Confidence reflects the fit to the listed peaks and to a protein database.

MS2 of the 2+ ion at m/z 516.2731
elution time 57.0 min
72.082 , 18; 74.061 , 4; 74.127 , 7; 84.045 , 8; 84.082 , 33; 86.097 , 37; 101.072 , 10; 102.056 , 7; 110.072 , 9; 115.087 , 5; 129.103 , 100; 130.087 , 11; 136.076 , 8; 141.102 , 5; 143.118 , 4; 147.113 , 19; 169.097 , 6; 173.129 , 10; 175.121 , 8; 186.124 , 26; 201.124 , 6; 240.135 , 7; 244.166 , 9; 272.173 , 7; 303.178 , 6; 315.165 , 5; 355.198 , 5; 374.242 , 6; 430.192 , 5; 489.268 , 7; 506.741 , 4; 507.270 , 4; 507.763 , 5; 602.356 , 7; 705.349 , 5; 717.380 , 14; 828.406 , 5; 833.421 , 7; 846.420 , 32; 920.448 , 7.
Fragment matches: [(147.113, "y1+ +K"), (374.242, "y3+ +NL"), (489.268, "y4+ +D"), (602.356, "y5+ +I"), (717.380, "y6+ +D"), (846.420, "y7+ +E"), (186.124, "b2+ +GK"), (315.165, "b3+ +E"), (430.192, "b4+ +D"), (129.103, "y1-H2O+"), (130.087, "y1-NH3+"), (828.406, "y7-H2O+"), (169.097, "b2-NH3+"), (507.270, "precursor-H2O++"), (507.763, "precursor-NH3++"), (84.045, "imm E-H2O"), (84.082, "imm K-NH3"), (86.097, "imm L/I"), (102.056, "imm E")]
Top hit: GKEDIDNLK (prob. 99%)
Mods: none | Formula: C43H74N12O17 | Matched intensity: 69% | Cleavages seen: 6 of 8 | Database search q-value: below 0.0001 | Measured neutral mass: 1030.532 Da | Order taken from the database: G1-K2, N7-L8

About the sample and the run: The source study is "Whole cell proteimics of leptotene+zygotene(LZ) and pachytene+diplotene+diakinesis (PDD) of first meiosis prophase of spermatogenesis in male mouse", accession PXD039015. Sample organism: Mus musculus. Cleavage enzyme: trypsin. Instrument and fragmentation method: Q Exactive Plus, HCD.